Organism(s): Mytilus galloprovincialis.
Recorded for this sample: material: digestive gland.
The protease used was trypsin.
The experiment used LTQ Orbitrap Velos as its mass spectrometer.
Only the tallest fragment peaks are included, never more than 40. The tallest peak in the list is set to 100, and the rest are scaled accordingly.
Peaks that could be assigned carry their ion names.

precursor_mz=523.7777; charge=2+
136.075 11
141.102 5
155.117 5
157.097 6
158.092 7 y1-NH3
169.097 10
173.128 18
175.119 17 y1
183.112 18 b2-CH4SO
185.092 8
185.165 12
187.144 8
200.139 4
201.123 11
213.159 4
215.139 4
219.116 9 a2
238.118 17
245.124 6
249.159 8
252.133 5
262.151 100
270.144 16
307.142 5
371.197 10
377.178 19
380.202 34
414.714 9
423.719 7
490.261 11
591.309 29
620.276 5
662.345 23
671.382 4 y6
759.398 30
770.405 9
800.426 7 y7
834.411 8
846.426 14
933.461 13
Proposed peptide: M[Oxidation]VEIQTPGR
Reliability: 0.80
Alternative assignments: none
Precursor neutral mass: 1045.541 Da